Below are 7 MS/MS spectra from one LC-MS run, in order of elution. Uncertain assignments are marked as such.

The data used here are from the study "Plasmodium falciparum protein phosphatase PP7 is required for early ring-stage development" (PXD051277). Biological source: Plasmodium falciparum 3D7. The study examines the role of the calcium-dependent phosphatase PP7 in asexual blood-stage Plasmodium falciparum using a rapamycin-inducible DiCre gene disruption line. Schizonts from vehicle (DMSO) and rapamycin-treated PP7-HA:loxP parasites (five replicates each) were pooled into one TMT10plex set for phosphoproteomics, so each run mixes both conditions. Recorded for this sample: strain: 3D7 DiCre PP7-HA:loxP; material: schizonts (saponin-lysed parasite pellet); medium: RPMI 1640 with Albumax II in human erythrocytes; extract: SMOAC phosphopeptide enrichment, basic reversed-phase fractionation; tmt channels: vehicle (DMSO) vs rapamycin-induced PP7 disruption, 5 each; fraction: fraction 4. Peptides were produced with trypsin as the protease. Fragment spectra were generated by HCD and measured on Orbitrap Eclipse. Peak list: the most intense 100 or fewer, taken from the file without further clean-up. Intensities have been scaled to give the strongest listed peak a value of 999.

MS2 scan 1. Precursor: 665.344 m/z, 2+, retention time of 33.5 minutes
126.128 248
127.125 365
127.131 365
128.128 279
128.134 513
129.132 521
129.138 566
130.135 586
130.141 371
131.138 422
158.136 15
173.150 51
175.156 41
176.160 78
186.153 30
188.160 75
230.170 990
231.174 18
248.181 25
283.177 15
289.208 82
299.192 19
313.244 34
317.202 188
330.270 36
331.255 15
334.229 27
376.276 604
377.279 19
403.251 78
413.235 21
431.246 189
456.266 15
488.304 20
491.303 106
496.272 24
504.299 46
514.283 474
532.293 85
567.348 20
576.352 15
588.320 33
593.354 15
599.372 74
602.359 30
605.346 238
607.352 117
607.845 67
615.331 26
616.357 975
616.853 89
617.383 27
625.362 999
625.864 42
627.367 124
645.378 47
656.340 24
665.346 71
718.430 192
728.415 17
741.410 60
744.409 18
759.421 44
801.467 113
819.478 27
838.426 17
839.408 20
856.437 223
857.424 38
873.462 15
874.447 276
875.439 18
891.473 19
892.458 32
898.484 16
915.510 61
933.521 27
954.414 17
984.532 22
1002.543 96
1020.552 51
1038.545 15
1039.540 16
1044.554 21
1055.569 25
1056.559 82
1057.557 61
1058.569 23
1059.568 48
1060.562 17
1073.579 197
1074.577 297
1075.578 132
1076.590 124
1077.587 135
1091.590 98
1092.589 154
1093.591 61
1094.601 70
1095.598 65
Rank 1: [+229.1629]-SNT[+79.9663]INDK[+229.1629] [firm, 99%]
Fragment matches: 126.13 reporter ion, 127.13 reporter ion, 127.13 reporter ion, 128.13 reporter ion, 128.13 reporter ion, 129.13 reporter ion, 129.14 reporter ion, 130.14 reporter ion, 130.14 reporter ion, 131.14 reporter ion, 230.17 tag ion, 231.17 tag ion M+1, 289.21 a1+, 317.20 b1+, 376.28 y1+, 377.28 y1+ M+1, 403.25 a2+, 413.24 b2-H2O+, 431.25 b2+, 491.30 y2+, 514.28 b3-H3PO4+, 588.32 y3-NH3+, 605.35 y3+, 616.36 precursor-H3PO4++, 616.85 precursor-H3PO4++ M+1, 627.37 b4-H3PO4+, 656.34 precursor-H2O++, 665.35 precursor++, 718.43 y4+, 741.41 b5-H3PO4+, 801.47 y5-H3PO4+, 856.44 b6-H3PO4+, 915.51 y6-H3PO4+, 954.41 b6+

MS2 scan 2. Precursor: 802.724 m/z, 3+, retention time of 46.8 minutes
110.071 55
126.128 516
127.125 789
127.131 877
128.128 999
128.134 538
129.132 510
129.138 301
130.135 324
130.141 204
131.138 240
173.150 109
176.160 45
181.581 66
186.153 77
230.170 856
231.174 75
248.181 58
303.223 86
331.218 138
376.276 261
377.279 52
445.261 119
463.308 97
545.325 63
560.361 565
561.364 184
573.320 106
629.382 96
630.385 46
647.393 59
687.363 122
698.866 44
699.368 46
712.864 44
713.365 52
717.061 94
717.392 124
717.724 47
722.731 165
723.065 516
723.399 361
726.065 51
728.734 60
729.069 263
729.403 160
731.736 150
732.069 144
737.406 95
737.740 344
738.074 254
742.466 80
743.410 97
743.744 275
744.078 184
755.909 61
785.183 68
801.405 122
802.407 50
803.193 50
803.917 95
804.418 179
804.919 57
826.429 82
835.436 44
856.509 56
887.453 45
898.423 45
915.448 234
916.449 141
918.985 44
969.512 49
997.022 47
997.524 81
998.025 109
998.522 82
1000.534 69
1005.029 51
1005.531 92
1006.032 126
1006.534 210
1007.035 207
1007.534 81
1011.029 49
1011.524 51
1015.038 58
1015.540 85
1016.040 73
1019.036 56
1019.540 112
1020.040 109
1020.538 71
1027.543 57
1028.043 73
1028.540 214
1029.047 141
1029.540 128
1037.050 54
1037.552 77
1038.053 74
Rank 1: [+229.1629]-TNQNNNITS[+79.9663]RNIS[+79.9663]PSK[+229.1629] [good, 95%]
Fragment matches: 126.13 reporter ion, 127.13 reporter ion, 127.13 reporter ion, 128.13 reporter ion, 128.13 reporter ion, 129.13 reporter ion, 129.14 reporter ion, 130.14 reporter ion, 130.14 reporter ion, 131.14 reporter ion, 230.17 tag ion, 231.17 tag ion M+1, 303.22 a1+, 331.22 b1+, 376.28 y1+, 377.28 y1+ M+1, 445.26 b2+, 463.31 y2+, 545.33 a3+, 560.36 y3+, 561.36 y3+ M+1, 573.32 b3+, 629.38 y4-H3PO4+, 630.39 y4-H3PO4+ M+1, 687.36 b4+, 742.47 y5-H3PO4+, 856.51 y6-H3PO4+, 887.45 a6+, 898.42 b6-NH3+, 915.45 b6+, 916.45 b6+ M+1, 1000.53 a7+, 1028.54 b7+, 1029.54 b7+ M+1

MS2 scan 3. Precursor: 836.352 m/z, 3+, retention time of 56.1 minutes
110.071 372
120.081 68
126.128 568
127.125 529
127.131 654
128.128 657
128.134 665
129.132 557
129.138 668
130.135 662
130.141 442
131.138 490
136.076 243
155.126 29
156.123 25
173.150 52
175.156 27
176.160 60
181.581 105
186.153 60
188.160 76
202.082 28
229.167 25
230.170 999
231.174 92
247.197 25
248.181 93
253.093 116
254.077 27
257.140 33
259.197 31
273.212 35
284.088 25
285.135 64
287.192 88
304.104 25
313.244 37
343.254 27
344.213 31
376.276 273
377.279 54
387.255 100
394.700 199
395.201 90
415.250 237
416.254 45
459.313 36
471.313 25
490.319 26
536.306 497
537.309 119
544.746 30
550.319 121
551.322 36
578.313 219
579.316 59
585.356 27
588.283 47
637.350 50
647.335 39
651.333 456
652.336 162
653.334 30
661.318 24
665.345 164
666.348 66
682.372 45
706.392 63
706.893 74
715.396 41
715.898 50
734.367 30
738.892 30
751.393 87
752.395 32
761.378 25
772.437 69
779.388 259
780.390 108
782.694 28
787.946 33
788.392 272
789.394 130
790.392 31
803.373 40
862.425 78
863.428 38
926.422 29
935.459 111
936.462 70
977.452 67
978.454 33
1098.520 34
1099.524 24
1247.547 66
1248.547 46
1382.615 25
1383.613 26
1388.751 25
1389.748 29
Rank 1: [+229.1629]-GQYSNM[+15.9949]DS[+79.9663]SNYFHDC[+57.0215]K[+229.1629] [fair, 65%]; [+229.1629]-GQYSNM[+15.9949]DSS[+79.9663]NYFHDC[+57.0215]K[+229.1629] [speculative, 30%]
Fragment matches (best match): 110.07 imm(H), 120.08 imm(F), 126.13 reporter ion, 127.13 reporter ion, 127.13 reporter ion, 128.13 reporter ion, 128.13 reporter ion, 129.13 reporter ion, 129.14 reporter ion, 130.14 reporter ion, 130.14 reporter ion, 131.14 reporter ion, 136.08 imm(Y), 202.08 SN internal, 230.17 tag ion, 231.17 tag ion M+1, 253.09 HD internal, 257.14 FH-CO internal, 259.20 a1+, 285.14 FH internal, 287.19 b1+, 376.28 y1+, 377.28 y1+ M+1, 387.26 a2+, 394.70 y4++, 395.20 y4++ M+1, 415.25 b2+, 416.25 b2+ M+1, 536.31 y2+, 537.31 y2+ M+1, 550.32 a3+, 551.32 a3+ M+1, 578.31 b3+, 579.32 b3+ M+1, 637.35 a4+, 647.34 b4-H2O+, 651.33 y3+, 652.34 y3+ M+1, 653.33 y3+ M+2, 665.35 b4+, 666.35 b4+ M+1, 751.39 a5+, 752.40 a5+ M+1, 761.38 b5-H2O+, 779.39 b5+, 780.39 b5+ M+1, 788.39 y4+, 789.39 y4+ M+1, 790.39 y4+ M+2, 862.43 b6-CH4SO+, 863.43 b6-CH4SO+ M+1, 926.42 b6+, 935.46 y5+, 936.46 y5+ M+1, 977.45 b7-CH4SO+, 978.45 b7-CH4SO+ M+1, 1098.52 y6+, 1099.52 y6+ M+1

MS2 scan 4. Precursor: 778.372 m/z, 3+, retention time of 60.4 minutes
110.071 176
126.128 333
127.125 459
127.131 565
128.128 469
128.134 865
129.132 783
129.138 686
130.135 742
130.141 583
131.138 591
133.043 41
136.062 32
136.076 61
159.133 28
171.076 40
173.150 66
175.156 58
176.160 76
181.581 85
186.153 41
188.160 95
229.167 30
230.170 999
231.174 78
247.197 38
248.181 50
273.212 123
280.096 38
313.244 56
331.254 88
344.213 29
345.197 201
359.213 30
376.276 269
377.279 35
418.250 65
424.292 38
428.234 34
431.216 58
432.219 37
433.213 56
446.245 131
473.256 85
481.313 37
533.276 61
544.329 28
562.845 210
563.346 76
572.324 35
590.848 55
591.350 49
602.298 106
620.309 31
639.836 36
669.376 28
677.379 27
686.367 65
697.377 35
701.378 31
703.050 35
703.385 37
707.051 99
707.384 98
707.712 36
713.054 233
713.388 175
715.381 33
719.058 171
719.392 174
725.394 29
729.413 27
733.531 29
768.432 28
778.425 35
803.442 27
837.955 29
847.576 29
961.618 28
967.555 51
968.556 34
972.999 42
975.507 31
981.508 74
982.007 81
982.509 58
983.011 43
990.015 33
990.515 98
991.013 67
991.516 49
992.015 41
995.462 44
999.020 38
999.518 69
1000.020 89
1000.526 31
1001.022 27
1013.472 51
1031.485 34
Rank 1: [+229.1629]-DTSS[+79.9663]IS[+79.9663]NDYNNK[+229.1629]K[+229.1629] [good, 95%]
Fragment matches: 126.13 reporter ion, 127.13 reporter ion, 127.13 reporter ion, 128.13 reporter ion, 128.13 reporter ion, 129.13 reporter ion, 129.14 reporter ion, 130.14 reporter ion, 130.14 reporter ion, 131.14 reporter ion, 136.08 imm(Y), 230.17 tag ion, 231.17 tag ion M+1, 345.20 b1+, 376.28 y1+, 377.28 y1+ M+1, 418.25 a2+, 424.29 y3++, 428.23 b2-H2O+, 446.25 b2+, 481.31 y4++, 533.28 b3+, 562.85 y5++, 563.35 y5++ M+1, 602.30 b4-H3PO4+, 677.38 y7++, 715.38 b5-H3PO4+, 733.53 y2+, 768.43 y9-H3PO4++, 847.58 y3+, 961.62 y4+

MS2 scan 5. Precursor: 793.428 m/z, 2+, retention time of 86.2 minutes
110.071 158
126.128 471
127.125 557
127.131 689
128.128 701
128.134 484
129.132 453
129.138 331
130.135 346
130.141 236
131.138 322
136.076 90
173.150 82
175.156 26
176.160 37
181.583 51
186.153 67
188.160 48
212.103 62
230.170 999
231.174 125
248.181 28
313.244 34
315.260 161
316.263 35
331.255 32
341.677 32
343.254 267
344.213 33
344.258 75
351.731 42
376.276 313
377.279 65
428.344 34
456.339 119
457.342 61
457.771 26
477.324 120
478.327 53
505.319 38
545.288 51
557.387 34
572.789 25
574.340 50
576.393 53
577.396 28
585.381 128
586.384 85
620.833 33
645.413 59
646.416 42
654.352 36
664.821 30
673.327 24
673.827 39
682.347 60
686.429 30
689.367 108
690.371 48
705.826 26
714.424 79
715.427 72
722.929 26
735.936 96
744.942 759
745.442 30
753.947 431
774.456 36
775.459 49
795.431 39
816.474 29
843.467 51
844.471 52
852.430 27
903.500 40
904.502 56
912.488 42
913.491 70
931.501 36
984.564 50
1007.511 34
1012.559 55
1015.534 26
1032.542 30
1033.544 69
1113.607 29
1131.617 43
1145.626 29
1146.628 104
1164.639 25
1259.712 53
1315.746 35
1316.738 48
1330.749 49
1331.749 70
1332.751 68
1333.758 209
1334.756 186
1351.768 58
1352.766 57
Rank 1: [+229.1629]-LLEEES[+79.9663]VTK[+229.1629] [firm, 99%]
Fragment matches: 126.13 reporter ion, 127.13 reporter ion, 127.13 reporter ion, 128.13 reporter ion, 128.13 reporter ion, 129.13 reporter ion, 129.14 reporter ion, 130.14 reporter ion, 130.14 reporter ion, 131.14 reporter ion, 230.17 tag ion, 231.17 tag ion M+1, 315.26 a1+, 316.26 a1+ M+1, 343.25 b1+, 344.26 b1+ M+1, 376.28 y1+, 377.28 y1+ M+1, 428.34 a2+, 456.34 b2+, 457.34 b2+ M+1, 477.32 y2+, 478.33 y2+ M+1, 557.39 a3+, 576.39 y3+, 577.40 y3+ M+1, 585.38 b3+, 586.38 b3+ M+1, 645.41 y4-H3PO4+, 646.42 y4-H3PO4+ M+1, 686.43 a4+, 714.42 b4+, 715.43 b4+ M+1, 774.46 y5-H3PO4+, 843.47 b5+, 844.47 b5+ M+1, 903.50 y6-H3PO4+, 912.49 b6-H3PO4+, 1032.54 y7-H3PO4+, 1145.63 y8-H3PO4+

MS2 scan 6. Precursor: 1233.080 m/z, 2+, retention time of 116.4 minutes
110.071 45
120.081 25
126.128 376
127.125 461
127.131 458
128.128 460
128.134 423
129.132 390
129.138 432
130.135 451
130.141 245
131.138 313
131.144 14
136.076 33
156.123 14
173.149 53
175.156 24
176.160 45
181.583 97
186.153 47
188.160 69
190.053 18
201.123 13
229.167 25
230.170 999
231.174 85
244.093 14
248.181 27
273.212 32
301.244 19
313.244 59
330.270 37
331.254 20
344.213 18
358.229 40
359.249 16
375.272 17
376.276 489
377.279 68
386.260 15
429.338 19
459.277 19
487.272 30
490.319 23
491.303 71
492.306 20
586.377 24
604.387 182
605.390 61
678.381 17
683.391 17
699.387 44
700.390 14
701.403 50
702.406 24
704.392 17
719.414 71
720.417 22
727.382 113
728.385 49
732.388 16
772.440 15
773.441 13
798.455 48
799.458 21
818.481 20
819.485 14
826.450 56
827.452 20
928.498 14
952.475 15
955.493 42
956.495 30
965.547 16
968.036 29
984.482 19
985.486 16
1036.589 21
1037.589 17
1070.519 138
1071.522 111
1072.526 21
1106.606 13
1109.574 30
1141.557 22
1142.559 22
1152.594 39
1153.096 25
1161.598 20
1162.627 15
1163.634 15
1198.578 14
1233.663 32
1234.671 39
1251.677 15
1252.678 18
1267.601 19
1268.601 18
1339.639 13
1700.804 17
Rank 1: [+42.0106]-M[+15.9949]EDK[+229.1629]VEDAGS[+79.9663]AFVDLDK[+229.1629] [firm, 99%]
Fragment matches: 120.08 imm(F), 126.13 reporter ion, 127.13 reporter ion, 127.13 reporter ion, 128.13 reporter ion, 128.13 reporter ion, 129.13 reporter ion, 129.14 reporter ion, 130.14 reporter ion, 130.14 reporter ion, 131.14 reporter ion, 131.14 reporter ion, 190.05 b1+, 230.17 tag ion, 231.17 tag ion M+1, 244.09 DAG internal, 359.25 y1-NH3+, 376.28 y1+, 377.28 y1+ M+1, 491.30 y2+, 492.31 y2+ M+1, 586.38 y3-H2O+, 604.39 y3+, 605.39 y3+ M+1, 701.40 y4-H2O+, 702.41 y4-H2O+ M+1, 719.41 y4+, 720.42 y4+ M+1, 727.38 b4-CH4SO+, 728.39 b4-CH4SO+ M+1, 818.48 y5+, 819.49 y5+ M+1, 826.45 b5-CH4SO+, 827.45 b5-CH4SO+ M+1, 955.49 b6-CH4SO+, 956.50 b6-CH4SO+ M+1, 965.55 y6+, 1036.59 y7+, 1037.59 y7+ M+1, 1070.52 b7-CH4SO+, 1071.52 b7-CH4SO+ M+1, 1072.53 b7-CH4SO+ M+2, 1141.56 b8-CH4SO+, 1142.56 b8-CH4SO+ M+1, 1162.63 y9-H3PO4+, 1163.63 y9-H3PO4+ M+1, 1198.58 b9-CH4SO+

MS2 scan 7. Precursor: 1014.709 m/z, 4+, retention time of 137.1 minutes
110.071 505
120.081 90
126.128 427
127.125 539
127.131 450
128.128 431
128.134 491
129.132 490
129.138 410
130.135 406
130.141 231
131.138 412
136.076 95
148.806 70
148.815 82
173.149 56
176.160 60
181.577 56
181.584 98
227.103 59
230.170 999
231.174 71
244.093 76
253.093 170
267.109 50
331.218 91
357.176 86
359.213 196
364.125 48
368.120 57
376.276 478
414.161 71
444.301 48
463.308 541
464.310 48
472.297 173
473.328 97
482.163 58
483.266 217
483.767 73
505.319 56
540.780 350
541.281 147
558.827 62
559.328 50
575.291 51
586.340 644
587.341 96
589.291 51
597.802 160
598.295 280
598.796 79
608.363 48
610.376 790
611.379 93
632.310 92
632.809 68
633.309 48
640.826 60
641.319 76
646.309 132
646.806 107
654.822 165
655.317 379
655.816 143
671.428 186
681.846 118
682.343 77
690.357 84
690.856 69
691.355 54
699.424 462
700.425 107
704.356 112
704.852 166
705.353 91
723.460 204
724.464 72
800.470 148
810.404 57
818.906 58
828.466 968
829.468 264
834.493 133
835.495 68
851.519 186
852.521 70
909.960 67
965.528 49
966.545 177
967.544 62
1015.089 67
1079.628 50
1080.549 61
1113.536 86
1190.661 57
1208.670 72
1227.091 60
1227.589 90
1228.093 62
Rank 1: [+229.1629]-ELNLEHDNNVLDEYNS[+79.9663]RNS[+79.9663]SDEIDQIFSK[+229.1629] [speculative, 20%]; [+229.1629]-ELNLEHDNNVLDEYNSRNS[+79.9663]S[+79.9663]DEIDQIFSK[+229.1629] [speculative, 20%]; [+229.1629]-ELNLEHDNNVLDEYNS[+79.9663]RNSS[+79.9663]DEIDQIFSK[+229.1629] [speculative, 20%]; [+229.1629]-ELNLEHDNNVLDEY[+79.9663]NSRNS[+79.9663]SDEIDQIFSK[+229.1629] [speculative, 10%]
Fragment matches (best match): 110.07 imm(H), 120.08 imm(F), 126.13 reporter ion, 127.13 reporter ion, 127.13 reporter ion, 128.13 reporter ion, 128.13 reporter ion, 129.13 reporter ion, 129.14 reporter ion, 130.14 reporter ion, 130.14 reporter ion, 131.14 reporter ion, 136.08 imm(Y), 230.17 tag ion, 231.17 tag ion M+1, 244.09 DQ internal, 253.09 HD internal, 267.11 EH internal, 331.22 a1+, 357.18 NLE internal, 359.21 b1+, 376.28 y1+, 444.30 a2+, 463.31 y2+, 464.31 y2+ M+1, 472.30 b2+, 483.27 b6++, 483.77 b6++ M+1, 540.78 b7++, 541.28 b7++ M+1, 586.34 b3+, 587.34 b3+ M+1, 589.29 b8-NH3++, 597.80 b8++, 610.38 y3+, 611.38 y3+ M+1, 646.31 b9-NH3++, 646.81 b9-NH3++ M+1, 654.82 b9++, 671.43 a4+, 699.42 b4+, 700.43 b4+ M+1, 704.36 b10++, 704.85 b10++ M+1, 705.35 b10++ M+2, 723.46 y4+, 724.46 y4+ M+1, 800.47 a5+, 828.47 b5+, 829.47 b5+ M+1, 834.49 y5-NH3+, 835.50 y5-NH3+ M+1, 851.52 y5+, 852.52 y5+ M+1, 965.53 b6+, 966.55 y6+, 967.54 y6+ M+1, 1079.63 y7+, 1080.55 b7+, 1190.66 y8-H2O+, 1208.67 y8+